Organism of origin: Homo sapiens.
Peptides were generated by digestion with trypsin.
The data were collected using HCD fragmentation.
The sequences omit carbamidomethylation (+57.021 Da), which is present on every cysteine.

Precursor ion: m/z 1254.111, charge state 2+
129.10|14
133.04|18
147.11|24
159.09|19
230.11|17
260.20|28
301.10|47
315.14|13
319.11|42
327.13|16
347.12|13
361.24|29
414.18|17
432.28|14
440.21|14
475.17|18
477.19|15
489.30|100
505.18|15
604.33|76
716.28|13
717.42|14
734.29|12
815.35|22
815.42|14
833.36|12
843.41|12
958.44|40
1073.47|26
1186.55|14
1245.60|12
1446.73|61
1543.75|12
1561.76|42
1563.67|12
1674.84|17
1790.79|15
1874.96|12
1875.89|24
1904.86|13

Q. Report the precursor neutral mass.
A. 2506.207 Da, from (m/z − 1.00728) × 2.

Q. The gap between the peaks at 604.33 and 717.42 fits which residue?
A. The residue mass of leucine or isoleucine (L/I) is 113.08, which matches the gap of 113.09.

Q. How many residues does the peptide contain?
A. The peptide is 22 residues long.

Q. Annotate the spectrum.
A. 147.11 y(1) | 260.20 y(2) | 361.24 y(3) | 432.28 y(4) | 489.30 y(5) | 604.33 y(6) | 717.42 y(7) | 1446.73 y(13) | 1561.76 y(14) | 1674.84 y(15) | 1874.96 y(17) | 319.11 b(3) | 505.18 b(4) | 734.29 b(6) | 833.36 b(7) | 1563.67 b(13) | 1790.79 b(15) | 129.10 y(1)-H2O | 1543.75 y(14)-H2O | 301.10 b(3)-H2O | 716.28 b(6)-H2O | 815.35 b(7)-H2O | 477.19 a(4) | 1245.60 prec-NH3²⁺ | 230.11 internal QT | 315.14 internal WQ | 347.12 internal CW | 475.17 internal CWQ | 133.04 imm. C(cam) | 159.09 imm. W

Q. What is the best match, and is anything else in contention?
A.
#1 GTCWQTVIDGRCEININ(deam)GATLK (prob. 99%)